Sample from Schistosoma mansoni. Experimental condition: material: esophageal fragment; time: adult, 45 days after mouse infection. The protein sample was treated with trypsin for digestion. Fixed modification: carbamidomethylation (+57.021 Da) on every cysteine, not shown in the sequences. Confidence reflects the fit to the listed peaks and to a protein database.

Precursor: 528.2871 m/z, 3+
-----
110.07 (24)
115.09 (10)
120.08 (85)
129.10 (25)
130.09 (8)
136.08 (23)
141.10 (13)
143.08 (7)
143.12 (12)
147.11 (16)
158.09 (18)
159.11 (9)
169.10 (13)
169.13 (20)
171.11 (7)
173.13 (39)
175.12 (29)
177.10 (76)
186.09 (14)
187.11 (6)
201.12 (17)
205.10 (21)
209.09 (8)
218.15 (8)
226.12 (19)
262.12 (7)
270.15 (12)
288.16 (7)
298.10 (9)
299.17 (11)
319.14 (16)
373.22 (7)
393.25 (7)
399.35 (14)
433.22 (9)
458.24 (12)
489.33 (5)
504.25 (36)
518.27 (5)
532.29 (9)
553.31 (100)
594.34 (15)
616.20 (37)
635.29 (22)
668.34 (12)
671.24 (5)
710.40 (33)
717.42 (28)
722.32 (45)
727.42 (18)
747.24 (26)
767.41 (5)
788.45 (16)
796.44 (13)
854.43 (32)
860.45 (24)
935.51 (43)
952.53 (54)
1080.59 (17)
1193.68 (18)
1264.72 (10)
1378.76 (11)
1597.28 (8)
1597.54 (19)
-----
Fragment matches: {"175.12": "y1", "373.22": "y3", "727.42": "y6", "952.53": "y8", "1080.59": "y9", "1193.68": "y10", "1264.72": "y11", "1378.76": "y12", "205.10": "b2", "319.14": "b3", "158.09": "y1-17", "710.40": "y6-17", "935.51": "y8-17", "532.29": "y9-17^2", "177.10": "a2", "299.17": "int NAL", "553.31": "int PTRPT", "120.08": "Imm-F"}
Top candidate: GFNALQPQPTRPTR (99%)
PTMs: none
Calculated mass: 1581.8376 Da
Share of listed intensity explained: 44%
Backbone bonds with an ion: 8 of 13
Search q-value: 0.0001